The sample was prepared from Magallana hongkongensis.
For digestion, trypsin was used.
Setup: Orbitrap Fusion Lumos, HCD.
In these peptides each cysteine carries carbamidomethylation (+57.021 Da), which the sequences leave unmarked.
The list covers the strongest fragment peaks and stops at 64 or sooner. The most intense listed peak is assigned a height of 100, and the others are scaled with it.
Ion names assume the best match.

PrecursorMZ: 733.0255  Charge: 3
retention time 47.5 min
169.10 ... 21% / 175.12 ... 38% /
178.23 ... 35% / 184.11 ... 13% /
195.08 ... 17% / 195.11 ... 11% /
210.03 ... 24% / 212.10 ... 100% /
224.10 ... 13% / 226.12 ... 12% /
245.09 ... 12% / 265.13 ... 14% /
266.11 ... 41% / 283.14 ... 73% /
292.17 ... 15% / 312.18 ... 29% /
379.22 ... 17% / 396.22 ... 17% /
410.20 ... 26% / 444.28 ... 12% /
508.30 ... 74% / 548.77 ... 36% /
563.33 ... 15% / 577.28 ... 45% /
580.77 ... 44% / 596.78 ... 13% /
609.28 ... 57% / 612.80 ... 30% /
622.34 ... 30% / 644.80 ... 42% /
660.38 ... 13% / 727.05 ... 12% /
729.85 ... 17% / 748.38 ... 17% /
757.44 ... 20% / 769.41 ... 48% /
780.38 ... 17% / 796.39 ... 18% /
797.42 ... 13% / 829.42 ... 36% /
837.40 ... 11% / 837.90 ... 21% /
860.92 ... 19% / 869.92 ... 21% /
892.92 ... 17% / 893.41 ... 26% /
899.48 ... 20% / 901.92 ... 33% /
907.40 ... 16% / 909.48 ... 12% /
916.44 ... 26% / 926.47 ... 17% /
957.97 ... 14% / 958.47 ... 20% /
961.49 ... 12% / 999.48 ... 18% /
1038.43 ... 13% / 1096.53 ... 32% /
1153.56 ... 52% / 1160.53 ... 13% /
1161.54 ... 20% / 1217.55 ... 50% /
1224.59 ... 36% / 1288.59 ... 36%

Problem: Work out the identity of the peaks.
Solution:
* 169.10 = internal PA
* 175.12 = y1
* 184.11 = a2
* 195.08 = b2-NH3
* 212.10 = b2
* 226.12 = internal AGP
* 245.09 = internal PM(ox)
* 265.13 = b3-H2O
* 266.11 = b3-NH3
* 283.14 = b3
* 312.18 = y2
* 396.22 = b4
* 508.30 = y4
* 548.77 = y9-CH4SO²⁺
* 577.28 = y10-CH4SO²⁺
* 580.77 = y9²⁺
* 609.28 = y10²⁺
* 612.80 = y11-CH4SO²⁺
* 622.34 = y5
* 644.80 = y11²⁺
* 729.85 = y13²⁺
* 748.38 = y14-CH4SO²⁺
* 769.41 = y6
* 780.38 = y14²⁺
* 796.39 = b8
* 837.40 = y15²⁺
* 837.90 = y15²⁺+i
* 892.92 = y16-NH3²⁺
* 893.41 = y16-NH3²⁺+i
* 909.48 = b9
* 916.44 = y7
* 957.97 = y17²⁺
* 958.47 = y17²⁺+i
* 999.48 = y8-CH4SO
* 1096.53 = y9-CH4SO
* 1153.56 = y10-CH4SO
* 1160.53 = y9
* 1217.55 = y10
* 1224.59 = y11-CH4SO
* 1288.59 = y11

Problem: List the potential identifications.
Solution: NPAIQNTGIAGPM(ox)M(ox)FNPVHR 99%

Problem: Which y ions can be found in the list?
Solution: y1, y2, y4, y5, y6, y7, y9, y10, y11, y13, y14, y15 and y17.